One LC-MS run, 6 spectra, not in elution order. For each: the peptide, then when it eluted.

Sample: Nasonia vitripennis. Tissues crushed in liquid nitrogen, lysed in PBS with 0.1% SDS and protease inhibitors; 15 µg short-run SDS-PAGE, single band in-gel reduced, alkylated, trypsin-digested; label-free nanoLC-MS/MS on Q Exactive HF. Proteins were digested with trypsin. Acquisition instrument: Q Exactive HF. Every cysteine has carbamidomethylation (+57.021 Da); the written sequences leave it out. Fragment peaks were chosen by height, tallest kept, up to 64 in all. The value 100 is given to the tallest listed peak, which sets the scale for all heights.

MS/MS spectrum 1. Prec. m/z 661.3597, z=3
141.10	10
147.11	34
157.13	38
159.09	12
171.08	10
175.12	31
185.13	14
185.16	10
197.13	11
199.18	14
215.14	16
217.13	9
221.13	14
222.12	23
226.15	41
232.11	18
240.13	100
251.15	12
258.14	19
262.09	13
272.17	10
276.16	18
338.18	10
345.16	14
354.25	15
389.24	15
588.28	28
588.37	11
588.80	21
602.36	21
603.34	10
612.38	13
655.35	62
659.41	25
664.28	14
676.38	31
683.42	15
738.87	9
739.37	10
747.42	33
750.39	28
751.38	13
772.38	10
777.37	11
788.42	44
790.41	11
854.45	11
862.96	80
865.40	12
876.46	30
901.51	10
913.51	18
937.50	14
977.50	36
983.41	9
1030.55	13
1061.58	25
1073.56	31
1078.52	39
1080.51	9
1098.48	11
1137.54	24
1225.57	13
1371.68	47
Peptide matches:
* EKPKKPEDELWNVLEK [very strong]
Fragment annotation:
141.10	10	?
147.11	34	y1
157.13	38	?
159.09	12	imm(W)
171.08	10	?
175.12	31	?
185.13	14	?
185.16	10	?
197.13	11	?
199.18	14	?
215.14	16	?
217.13	9	?
221.13	14	?
222.12	23	?
226.15	41	?
232.11	18	?
240.13	100	b2-H2O
251.15	12	?
258.14	19	b2
262.09	13	?
272.17	10	?
276.16	18	y2
338.18	10	?
345.16	14	?
354.25	15	int. KPK
389.24	15	y3
588.28	28	?
588.37	11	?
588.80	21	?
602.36	21	y5
603.34	10	?
612.38	13	?
655.35	62	parent-H2O+++
659.41	25	?
664.28	14	?
676.38	31	?
683.42	15	?
738.87	9	b12-H2O++
739.37	10	b12-NH3++
747.42	33	?
750.39	28	y12++
751.38	13	?
772.38	10	?
777.37	11	?
788.42	44	y6
790.41	11	?
854.45	11	y14-NH3++
862.96	80	y14++
865.40	12	?
876.46	30	?
901.51	10	y7
913.51	18	?
937.50	14	?
977.50	36	?
983.41	9	?
1030.55	13	y8
1061.58	25	?
1073.56	31	?
1078.52	39	?
1080.51	9	?
1098.48	11	?
1137.54	24	?
1225.57	13	?
1371.68	47	y11
Likely interfering peptide: AICTEAGLM[+15.9949]ALR [z=2] - y1 175.12, b2 185.13, b3 345.16, y6 676.38, y7 747.42, y8 876.46, y10 1137.54
RT (min): 52.5

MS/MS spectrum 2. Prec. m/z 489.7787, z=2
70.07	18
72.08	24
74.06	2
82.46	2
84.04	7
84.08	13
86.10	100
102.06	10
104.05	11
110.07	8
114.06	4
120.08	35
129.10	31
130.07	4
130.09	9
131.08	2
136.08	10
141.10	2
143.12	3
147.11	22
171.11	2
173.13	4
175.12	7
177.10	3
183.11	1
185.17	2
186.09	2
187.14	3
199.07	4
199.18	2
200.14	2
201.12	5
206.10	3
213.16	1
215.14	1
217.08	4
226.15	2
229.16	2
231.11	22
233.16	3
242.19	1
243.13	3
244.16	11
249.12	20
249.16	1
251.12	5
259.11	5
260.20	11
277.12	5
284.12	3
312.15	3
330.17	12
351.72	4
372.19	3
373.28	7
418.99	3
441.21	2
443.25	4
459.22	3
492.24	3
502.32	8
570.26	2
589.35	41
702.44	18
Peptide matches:
* EFLSELLK [very strong]
Fragment annotation:
70.07	18	?
72.08	24	?
74.06	2	?
82.46	2	?
84.04	7	imm(E-H2O)
84.08	13	imm(K-NH3)
86.10	100	imm(L/I)
102.06	10	a1
104.05	11	?
110.07	8	?
114.06	4	?
120.08	35	imm(F)
129.10	31	y1-H2O
130.07	4	?
130.09	9	y1-NH3
131.08	2	?
136.08	10	?
141.10	2	?
143.12	3	?
147.11	22	y1
171.11	2	?
173.13	4	int. LS-CO
175.12	7	?
177.10	3	?
183.11	1	int. LS-H2O
185.17	2	?
186.09	2	?
187.14	3	?
199.07	4	int. SE-H2O
199.18	2	?
200.14	2	?
201.12	5	int. LS
206.10	3	?
213.16	1	?
215.14	1	int. EL-CO
217.08	4	int. SE
226.15	2	?
229.16	2	?
231.11	22	?
233.16	3	?
242.19	1	y2-H2O
243.13	3	int. EL
244.16	11	?
249.12	20	a2
249.16	1	?
251.12	5	?
259.11	5	b2-H2O
260.20	11	y2
277.12	5	b2
284.12	3	?
312.15	3	int. LSE-H2O
330.17	12	int. LSE
351.72	4	y6++
372.19	3	b3-H2O
373.28	7	y3
418.99	3	?
441.21	2	?
443.25	4	int. LSEL
459.22	3	b4-H2O
492.24	3	?
502.32	8	y4
570.26	2	?
589.35	41	y5
702.44	18	y6
RT (min): 78.6

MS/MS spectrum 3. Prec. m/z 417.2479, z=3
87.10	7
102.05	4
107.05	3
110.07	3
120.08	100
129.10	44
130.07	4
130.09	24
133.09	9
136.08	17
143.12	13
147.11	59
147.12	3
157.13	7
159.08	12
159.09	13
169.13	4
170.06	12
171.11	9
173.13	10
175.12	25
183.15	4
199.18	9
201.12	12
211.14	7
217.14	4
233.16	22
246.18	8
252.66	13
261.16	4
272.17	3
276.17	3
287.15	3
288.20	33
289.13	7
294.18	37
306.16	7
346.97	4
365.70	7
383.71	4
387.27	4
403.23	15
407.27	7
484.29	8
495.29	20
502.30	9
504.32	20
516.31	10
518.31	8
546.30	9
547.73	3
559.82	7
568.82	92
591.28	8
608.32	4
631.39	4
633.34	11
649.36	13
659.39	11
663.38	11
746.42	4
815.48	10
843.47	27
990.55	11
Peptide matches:
* LFRLESPLFK [very strong]
Fragment annotation:
87.10	7	?
102.05	4	imm(E)
107.05	3	?
110.07	3	?
120.08	100	imm(F)
129.10	44	y1-H2O
130.07	4	?
130.09	24	y1-NH3
133.09	9	?
136.08	17	?
143.12	13	?
147.11	59	y1
147.12	3	?
157.13	7	?
159.08	12	?
159.09	13	?
169.13	4	?
170.06	12	?
171.11	9	?
173.13	10	?
175.12	25	?
183.15	4	int. PL-CO
199.18	9	?
201.12	12	?
211.14	7	int. PL
217.14	4	?
233.16	22	a2
246.18	8	?
252.66	13	y4++
261.16	4	b2
272.17	3	?
276.17	3	y2-H2O
287.15	3	?
288.20	33	?
289.13	7	?
294.18	37	y2
306.16	7	?
346.97	4	?
365.70	7	?
383.71	4	?
387.27	4	?
403.23	15	?
407.27	7	y3
484.29	8	?
495.29	20	y8++
502.30	9	?
504.32	20	y4
516.31	10	?
518.31	8	?
546.30	9	int. FRLE
547.73	3	?
559.82	7	y9-H2O++
568.82	92	y9++
591.28	8	?
608.32	4	?
631.39	4	a5
633.34	11	?
649.36	13	?
659.39	11	b5
663.38	11	?
746.42	4	b6
815.48	10	a7
843.47	27	b7
990.55	11	?
RT (min): 69.0

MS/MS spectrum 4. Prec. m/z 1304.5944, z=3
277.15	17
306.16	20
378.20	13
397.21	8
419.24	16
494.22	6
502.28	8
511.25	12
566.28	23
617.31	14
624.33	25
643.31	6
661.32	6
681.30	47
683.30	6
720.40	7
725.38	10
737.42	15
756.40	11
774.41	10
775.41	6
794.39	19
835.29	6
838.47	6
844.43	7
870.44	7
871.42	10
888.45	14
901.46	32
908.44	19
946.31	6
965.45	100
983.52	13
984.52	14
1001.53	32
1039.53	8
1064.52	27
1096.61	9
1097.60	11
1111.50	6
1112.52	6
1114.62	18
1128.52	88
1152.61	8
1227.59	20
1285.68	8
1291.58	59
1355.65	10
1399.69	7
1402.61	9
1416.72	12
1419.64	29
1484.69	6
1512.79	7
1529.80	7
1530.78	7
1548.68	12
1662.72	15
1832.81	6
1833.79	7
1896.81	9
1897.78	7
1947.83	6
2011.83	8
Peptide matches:
* IYTPEGLNILGNMIEGNADSM[+15.9949]NEQYYGNIDM[+15.9949]LMR [very strong]
Fragment annotation:
277.15	17	b2
306.16	20	y2
378.20	13	b3
397.21	8	int. PEGL
419.24	16	y3
494.22	6	?
502.28	8	y4-CH4SO
511.25	12	int. PEGLN
566.28	23	y4
617.31	14	y5-CH4SO
624.33	25	int. PEGLNI
643.31	6	b6-H2O
661.32	6	b6
681.30	47	y5
683.30	6	?
720.40	7	?
725.38	10	?
737.42	15	?
756.40	11	b7-H2O
774.41	10	?
775.41	6	?
794.39	19	y6
835.29	6	?
838.47	6	?
844.43	7	y7-CH4SO
870.44	7	b8-H2O
871.42	10	b8-NH3
888.45	14	b8
901.46	32	y8-CH4SO
908.44	19	y7
946.31	6	?
965.45	100	y8
983.52	13	b9-H2O
984.52	14	?
1001.53	32	b9
1039.53	8	?
1064.52	27	y9-CH4SO
1096.61	9	b10-H2O
1097.60	11	?
1111.50	6	?
1112.52	6	?
1114.62	18	b10
1128.52	88	y9
1152.61	8	?
1227.59	20	y10-CH4SO
1285.68	8	b12
1291.58	59	y10
1355.65	10	y11-CH4SO
1399.69	7	b13-NH3
1402.61	9	y11-NH3
1416.72	12	b13
1419.64	29	y11
1484.69	6	?
1512.79	7	?
1529.80	7	b14
1530.78	7	?
1548.68	12	y12
1662.72	15	y13
1832.81	6	?
1833.79	7	?
1896.81	9	y15
1897.78	7	?
1947.83	6	y16-CH4SO
2011.83	8	y16
RT (min): 89.0

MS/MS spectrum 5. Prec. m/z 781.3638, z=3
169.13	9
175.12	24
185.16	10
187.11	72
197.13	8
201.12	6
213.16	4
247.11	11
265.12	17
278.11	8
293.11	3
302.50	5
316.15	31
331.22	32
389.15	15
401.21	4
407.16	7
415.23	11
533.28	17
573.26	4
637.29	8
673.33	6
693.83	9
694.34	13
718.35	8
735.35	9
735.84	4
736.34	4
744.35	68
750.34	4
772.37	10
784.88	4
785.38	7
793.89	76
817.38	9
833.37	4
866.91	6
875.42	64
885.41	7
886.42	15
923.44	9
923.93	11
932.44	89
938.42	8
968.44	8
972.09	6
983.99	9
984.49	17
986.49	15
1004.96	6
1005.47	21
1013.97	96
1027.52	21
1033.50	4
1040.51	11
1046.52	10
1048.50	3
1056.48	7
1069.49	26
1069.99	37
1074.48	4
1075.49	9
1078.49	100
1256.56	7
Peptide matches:
* SVEYNYVTLQCHLSDSDRR [very strong]
Fragment annotation:
169.13	9	?
175.12	24	y1
185.16	10	?
187.11	72	b2
197.13	8	?
201.12	6	int. VT
213.16	4	?
247.11	11	?
265.12	17	int. EY-CO
278.11	8	int. YN
293.11	3	int. EY
302.50	5	?
316.15	31	b3
331.22	32	y2
389.15	15	int. EYN-H2O
401.21	4	?
407.16	7	int. EYN
415.23	11	?
533.28	17	y4
573.26	4	y9++
637.29	8	y10++
673.33	6	?
693.83	9	y11++
694.34	13	?
718.35	8	?
735.35	9	?
735.84	4	y12-NH3++
736.34	4	y12-NH3++ isotope
744.35	68	y12++
750.34	4	?
772.37	10	?
784.88	4	y13-H2O++
785.38	7	y13-NH3++
793.89	76	y13++
817.38	9	?
833.37	4	?
866.91	6	y14-NH3++
875.42	64	y14++
885.41	7	?
886.42	15	?
923.44	9	y15-H2O++
923.93	11	y15-NH3++
932.44	89	y15++
938.42	8	b8-H2O
968.44	8	?
972.09	6	?
983.99	9	?
984.49	17	?
986.49	15	?
1004.96	6	?
1005.47	21	y16-NH3++
1013.97	96	y16++
1027.52	21	?
1033.50	4	?
1040.51	11	?
1046.52	10	?
1048.50	3	?
1056.48	7	?
1069.49	26	y17-H2O++
1069.99	37	y17-NH3++
1074.48	4	?
1075.49	9	b18-H2O++
1078.49	100	y17++
1256.56	7	?
RT (min): 48.8

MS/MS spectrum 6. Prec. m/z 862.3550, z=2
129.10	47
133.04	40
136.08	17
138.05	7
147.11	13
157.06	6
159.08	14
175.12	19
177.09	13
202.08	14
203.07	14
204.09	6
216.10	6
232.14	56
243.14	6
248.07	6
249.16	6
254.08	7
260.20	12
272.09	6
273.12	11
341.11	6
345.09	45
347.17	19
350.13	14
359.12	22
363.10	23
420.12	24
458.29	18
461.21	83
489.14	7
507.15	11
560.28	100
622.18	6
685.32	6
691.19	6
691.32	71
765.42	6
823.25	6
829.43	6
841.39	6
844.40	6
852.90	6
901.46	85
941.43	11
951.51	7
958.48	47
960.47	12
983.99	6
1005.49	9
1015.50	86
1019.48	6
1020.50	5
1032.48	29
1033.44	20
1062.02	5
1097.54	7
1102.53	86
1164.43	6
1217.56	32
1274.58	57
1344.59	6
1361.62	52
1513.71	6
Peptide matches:
* DSCSGDSGGPLMVNDGR [very strong]
Fragment annotation:
129.10	47	?
133.04	40	imm(C(cam))
136.08	17	?
138.05	7	?
147.11	13	?
157.06	6	?
159.08	14	?
175.12	19	y1
177.09	13	?
202.08	14	int. SGG
203.07	14	b2
204.09	6	?
216.10	6	?
232.14	56	y2
243.14	6	?
248.07	6	int. SC
249.16	6	?
254.08	7	?
260.20	12	?
272.09	6	?
273.12	11	?
341.11	6	?
345.09	45	b3-H2O
347.17	19	y3
350.13	14	?
359.12	22	?
363.10	23	b3
420.12	24	int. CSGD
458.29	18	?
461.21	83	y4
489.14	7	b5-H2O
507.15	11	b5
560.28	100	y5
622.18	6	b6
685.32	6	?
691.19	6	?
691.32	71	y6
765.42	6	?
823.25	6	b9
829.43	6	?
841.39	6	?
844.40	6	?
852.90	6	?
901.46	85	y8
941.43	11	?
951.51	7	?
958.48	47	y9
960.47	12	?
983.99	6	?
1005.49	9	?
1015.50	86	y10
1019.48	6	?
1020.50	5	?
1032.48	29	?
1033.44	20	?
1062.02	5	?
1097.54	7	?
1102.53	86	y11
1164.43	6	b12
1217.56	32	y12
1274.58	57	y13
1344.59	6	y14-NH3
1361.62	52	y14
1513.71	6	?
RT (min): 43.8